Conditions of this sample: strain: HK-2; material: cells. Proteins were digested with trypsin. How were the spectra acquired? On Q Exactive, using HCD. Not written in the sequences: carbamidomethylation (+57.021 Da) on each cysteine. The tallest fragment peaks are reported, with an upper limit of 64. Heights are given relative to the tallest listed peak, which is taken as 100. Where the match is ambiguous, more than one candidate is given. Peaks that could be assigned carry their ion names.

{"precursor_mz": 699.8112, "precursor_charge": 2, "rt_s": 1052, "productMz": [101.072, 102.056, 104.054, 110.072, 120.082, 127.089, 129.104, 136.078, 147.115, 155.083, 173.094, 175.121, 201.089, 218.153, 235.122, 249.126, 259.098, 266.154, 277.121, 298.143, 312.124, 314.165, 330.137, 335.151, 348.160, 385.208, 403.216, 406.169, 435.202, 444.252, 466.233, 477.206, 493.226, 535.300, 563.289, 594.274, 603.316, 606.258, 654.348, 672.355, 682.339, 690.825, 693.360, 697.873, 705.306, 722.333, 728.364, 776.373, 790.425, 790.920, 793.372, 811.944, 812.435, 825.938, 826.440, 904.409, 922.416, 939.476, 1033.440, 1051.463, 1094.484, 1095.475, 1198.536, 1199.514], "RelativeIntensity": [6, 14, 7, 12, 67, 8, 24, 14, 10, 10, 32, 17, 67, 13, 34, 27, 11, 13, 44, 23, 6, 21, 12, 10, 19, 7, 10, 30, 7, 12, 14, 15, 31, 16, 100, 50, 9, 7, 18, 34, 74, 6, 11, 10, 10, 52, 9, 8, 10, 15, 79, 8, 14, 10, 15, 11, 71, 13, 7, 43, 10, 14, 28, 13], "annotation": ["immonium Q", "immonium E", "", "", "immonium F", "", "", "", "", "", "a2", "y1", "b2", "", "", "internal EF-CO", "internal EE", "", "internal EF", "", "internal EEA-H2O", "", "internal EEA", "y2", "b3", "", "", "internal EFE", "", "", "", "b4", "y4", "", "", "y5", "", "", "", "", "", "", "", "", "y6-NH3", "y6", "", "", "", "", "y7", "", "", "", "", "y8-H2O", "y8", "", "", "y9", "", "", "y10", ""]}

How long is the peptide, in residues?
The peptide is 12 residues long.

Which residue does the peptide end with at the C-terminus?
Arginine, R.

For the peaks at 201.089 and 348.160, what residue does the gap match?
For a gap of 147.071, the match is phenylalanine (F), with residue mass 147.068.

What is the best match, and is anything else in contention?
AEFEEAQTSACR (secure, 99%)

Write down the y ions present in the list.
y1, y2, y4, y5, y6, y7, y8, y9 and y10.

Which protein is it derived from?
Ribosome-binding protein 1 (RRBP1, Q9P2E9), residues 1313 to 1324.

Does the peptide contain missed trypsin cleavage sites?
No missed sites.

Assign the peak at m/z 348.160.
m/z 348.160 represents b3, namely the first 3 residues (AEF), charge 1+.